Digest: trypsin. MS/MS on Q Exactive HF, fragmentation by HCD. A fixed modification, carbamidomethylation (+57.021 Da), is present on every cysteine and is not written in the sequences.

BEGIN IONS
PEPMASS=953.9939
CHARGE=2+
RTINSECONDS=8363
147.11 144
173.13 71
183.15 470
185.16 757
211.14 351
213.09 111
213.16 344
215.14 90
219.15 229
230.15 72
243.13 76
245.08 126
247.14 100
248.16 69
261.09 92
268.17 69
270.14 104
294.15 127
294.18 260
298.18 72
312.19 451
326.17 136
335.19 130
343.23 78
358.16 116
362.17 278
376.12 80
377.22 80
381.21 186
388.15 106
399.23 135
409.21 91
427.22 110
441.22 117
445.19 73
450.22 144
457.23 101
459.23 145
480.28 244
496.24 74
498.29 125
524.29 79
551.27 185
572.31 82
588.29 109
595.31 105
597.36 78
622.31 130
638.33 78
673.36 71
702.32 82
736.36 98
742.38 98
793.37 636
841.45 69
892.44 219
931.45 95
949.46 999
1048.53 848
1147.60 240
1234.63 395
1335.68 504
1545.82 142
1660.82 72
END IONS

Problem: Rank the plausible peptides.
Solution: {"VFDPITSVVGVGNATDSTK": "99%"}

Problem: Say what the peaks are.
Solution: {"y1": 147.11, "y2": 248.16, "y3": 335.19, "y4": 450.22, "y5": 551.27, "y6": 622.31, "y7": 736.36, "y8": 793.37, "y9": 892.44, "y10": 949.46, "y11": 1048.53, "y12": 1147.60, "y13": 1234.63, "y14": 1335.68, "y16": 1545.82, "y17": 1660.82, "b2": 247.14, "b3": 362.17, "b4": 459.23, "b5": 572.31, "b6": 673.36, "y2-H2O": 230.15, "y10-H2O": 931.45, "b4-H2O": 441.22, "b7-H2O": 742.38, "b8-H2O": 841.45, "a2": 219.15, "internal PI-CO": 183.15, "internal PI": 211.14, "internal DP": 213.09, "internal IT": 215.14, "internal PIT-H2O": 294.18, "internal PIT": 312.19, "internal DPI": 326.17, "internal PITS": 399.23, "internal DPIT": 427.22, "internal PITSVV": 597.36}

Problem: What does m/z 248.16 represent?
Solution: The identity of the m/z 248.16 peak is y2: the last 2 residues (TK), charge 1+.

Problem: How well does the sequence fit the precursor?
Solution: Referenced to the computed m/z of 953.9915, the error is +2.6 ppm.

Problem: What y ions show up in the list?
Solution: y1, y2, y3, y4, y5, y6, y7, y8, y9, y10, y11, y12, y13, y14, y16 and y17.